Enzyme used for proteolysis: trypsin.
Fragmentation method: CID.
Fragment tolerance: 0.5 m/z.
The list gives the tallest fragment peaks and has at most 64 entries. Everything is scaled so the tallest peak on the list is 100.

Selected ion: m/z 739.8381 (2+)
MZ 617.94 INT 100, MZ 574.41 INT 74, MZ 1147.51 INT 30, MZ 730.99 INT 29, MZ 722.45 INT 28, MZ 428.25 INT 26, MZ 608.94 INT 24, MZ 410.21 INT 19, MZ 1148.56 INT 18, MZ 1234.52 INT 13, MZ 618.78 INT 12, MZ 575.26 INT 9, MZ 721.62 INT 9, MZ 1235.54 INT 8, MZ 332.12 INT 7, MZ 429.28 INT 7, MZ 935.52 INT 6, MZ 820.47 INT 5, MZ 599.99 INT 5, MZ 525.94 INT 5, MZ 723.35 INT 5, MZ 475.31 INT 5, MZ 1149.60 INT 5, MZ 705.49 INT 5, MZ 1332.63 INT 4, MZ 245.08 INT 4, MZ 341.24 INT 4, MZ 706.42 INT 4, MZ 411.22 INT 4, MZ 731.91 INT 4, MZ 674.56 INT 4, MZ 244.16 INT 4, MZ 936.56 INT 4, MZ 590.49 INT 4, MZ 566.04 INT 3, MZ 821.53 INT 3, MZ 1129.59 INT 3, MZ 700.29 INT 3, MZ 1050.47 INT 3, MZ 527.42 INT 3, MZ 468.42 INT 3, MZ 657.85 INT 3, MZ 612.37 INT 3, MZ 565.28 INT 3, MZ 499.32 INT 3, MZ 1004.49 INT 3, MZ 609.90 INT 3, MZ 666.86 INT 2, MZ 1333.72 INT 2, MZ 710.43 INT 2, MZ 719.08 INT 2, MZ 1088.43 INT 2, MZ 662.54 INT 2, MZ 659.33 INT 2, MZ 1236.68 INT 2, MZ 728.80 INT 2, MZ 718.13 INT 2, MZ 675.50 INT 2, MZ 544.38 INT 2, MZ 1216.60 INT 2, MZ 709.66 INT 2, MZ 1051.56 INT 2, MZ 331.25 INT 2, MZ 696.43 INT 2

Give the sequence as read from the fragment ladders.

The precursor at m/z 739.8381 with charge 2+ has a neutral mass of 1477.662 Da.

y fragments, read from the C-terminus, starting with one water and one proton (19.018):
y(n) 475.31: +456.29 = a gap, not read here
y(n) 590.49: +115.18 = D
y(n) 705.49: +115.00 = D
y(n) 820.47: +114.98 = D
y(n) 935.52: +115.05 = D
y(n) 1050.47: +114.95 = D
y(n) 1147.51: +97.04 = P
y(n) 1234.52: +87.01 = S
What remains between the final y ion and the whole peptide (MH+)? 244.15 = a gap (could be D + E, or F + P, or L/I + M, or M(+15.99) + P, in either order)

The b series is read from the N-terminus and starts from a proton (1.007):
b2 245.08: +244.07 = a gap (could be D + E, or F + P, or L/I + M, or M(+15.99) + P, in either order)
b3 332.12: +87.04 = S
b5 544.38: +212.26 = a gap (could be D + P, or L/I + V, in either order)
b6 659.33: +114.95 = D
b(n) 1004.49: +345.16 = a gap, not read here
b(n) 1332.63: +328.14 = a gap, not read here
MH+ - H2O - last b ion: 128.03 = K/Q

From these steps alone: <244.07>SPDDDDD<328.14>(K/Q).

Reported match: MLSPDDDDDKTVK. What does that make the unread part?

The gap of 244.07 is ML, calculated 244.125.
The gap of 328.14 is KTV, calculated 328.211.
Its calculated mass is 1477.661 Da, and the precursor gives 1477.662.

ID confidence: 0.99
Fragment ions: 245.08: b2; 332.12: b3; 468.42: y8^2; 475.31: y4; 525.94: y9^2; 544.38: b5; 574.41: y10^2; 590.49: y5; 608.94: y11-18^2 or b11-17^2; 617.94: y11^2; 659.33: b6; 674.56: y12^2; 705.49: y6; 730.99: p-18^2; 820.47: y7; 821.53: y7 iso1; 935.52: y8; 936.56: y8 iso1; 1004.49: b9; 1050.47: y9; 1051.56: y9 iso1; 1129.59: y10-18; 1147.51: y10; 1148.56: y10 iso1; 1234.52: y11; 1235.54: y11 iso1; 1332.63: b12; 1333.72: b12 iso1